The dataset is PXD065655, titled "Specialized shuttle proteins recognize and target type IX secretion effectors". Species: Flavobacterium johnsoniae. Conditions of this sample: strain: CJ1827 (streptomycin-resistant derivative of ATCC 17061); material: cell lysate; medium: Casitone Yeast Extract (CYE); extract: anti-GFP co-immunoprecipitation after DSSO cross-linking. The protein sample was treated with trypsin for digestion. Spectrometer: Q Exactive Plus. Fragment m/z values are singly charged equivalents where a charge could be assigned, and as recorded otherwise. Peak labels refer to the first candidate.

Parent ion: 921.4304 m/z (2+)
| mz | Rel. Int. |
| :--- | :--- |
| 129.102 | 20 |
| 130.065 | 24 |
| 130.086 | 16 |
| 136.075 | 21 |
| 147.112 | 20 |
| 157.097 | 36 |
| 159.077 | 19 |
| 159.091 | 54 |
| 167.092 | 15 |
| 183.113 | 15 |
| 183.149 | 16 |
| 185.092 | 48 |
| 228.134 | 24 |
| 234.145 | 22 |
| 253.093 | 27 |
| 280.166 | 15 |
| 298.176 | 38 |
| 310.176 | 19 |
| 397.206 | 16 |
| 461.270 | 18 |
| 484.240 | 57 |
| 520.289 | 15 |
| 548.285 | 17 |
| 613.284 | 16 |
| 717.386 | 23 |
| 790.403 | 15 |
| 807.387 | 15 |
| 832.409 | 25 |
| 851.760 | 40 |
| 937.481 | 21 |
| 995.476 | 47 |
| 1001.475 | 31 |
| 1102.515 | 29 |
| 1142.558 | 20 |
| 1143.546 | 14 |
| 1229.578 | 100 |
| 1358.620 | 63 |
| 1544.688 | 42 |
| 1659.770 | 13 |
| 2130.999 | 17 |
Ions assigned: 129.10 is y(1)-H2O, 130.09 is y(1)-NH3, 136.08 is Y immonium, 147.11 is y(1), 157.10 is a(2), 185.09 is b(2), 228.13 is NL internal, 234.15 is y(2), 280.17 is b(3)-H2O, 298.18 is b(3), 397.21 is PIE[Carbamidomethyl] internal, 461.27 is y(4), 484.24 is b(4), 613.28 is b(5), 717.39 is y(7), 832.41 is y(8), 995.48 is y(9), 1142.56 is y(10), 1229.58 is y(11), 1358.62 is y(12), 1544.69 is y(13)
Sequences that fit:
* SPIE[Carbamidomethyl]ESFYDNAANLSK, probability 0.90
Mods: carbamidomethylation on E4
Theoretical neutral mass: 1840.8479 Da
Bonds covered: 11 of 15
Stretches of unproven order: S1-P2, N10-A12, N13-L14